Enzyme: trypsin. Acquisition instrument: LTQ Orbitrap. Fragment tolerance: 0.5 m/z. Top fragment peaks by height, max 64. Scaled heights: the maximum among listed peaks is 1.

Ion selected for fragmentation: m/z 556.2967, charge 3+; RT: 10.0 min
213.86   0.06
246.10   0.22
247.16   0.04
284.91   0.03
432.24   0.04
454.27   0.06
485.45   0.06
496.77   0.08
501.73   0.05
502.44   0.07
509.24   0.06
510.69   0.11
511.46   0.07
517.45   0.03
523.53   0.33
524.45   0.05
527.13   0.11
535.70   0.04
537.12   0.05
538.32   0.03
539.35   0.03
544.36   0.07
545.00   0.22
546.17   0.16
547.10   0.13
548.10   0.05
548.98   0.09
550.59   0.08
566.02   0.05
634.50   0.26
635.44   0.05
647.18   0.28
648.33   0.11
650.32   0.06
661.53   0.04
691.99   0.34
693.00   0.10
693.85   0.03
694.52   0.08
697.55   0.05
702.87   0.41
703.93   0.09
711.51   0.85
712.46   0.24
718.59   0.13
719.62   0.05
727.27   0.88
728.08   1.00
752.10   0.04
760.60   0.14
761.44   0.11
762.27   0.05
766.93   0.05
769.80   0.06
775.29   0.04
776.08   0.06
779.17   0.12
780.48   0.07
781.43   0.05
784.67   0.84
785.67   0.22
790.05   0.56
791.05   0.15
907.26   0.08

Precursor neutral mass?
1665.868 Da [(m/z − 1.00728) × 3].

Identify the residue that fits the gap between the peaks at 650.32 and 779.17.
Gap: 128.85 | Match: glutamate (E) | Residue mass: 129.04

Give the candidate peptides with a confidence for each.
VNADHIEKITNGEVK (confidence 0.99)

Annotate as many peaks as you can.
- 246.10: y2+
- 284.91: b3+
- 432.24: y4+
- 454.27: b8++
- 510.69: b9++
- 523.53: y14+++
- 537.12: b5+
- 550.59: precursor-H2O+++
- 634.50: y11++
- 647.18: y6+
- 648.33: y6+ isotope
- 650.32: b6+
- 691.99: y12++
- 711.51: b13++
- 727.27: y13++
- 760.60: b14++ or y7+
- 779.17: b7+
- 784.67: y14++
- 907.26: b8+

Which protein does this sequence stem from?
ATP synthase subunit alpha (atpA, A0A1C0XHX5, Ralstonia pickettii), residues 304 to 318.

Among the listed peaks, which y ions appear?
y2, y4, y6, y11, y12, y13 and y14.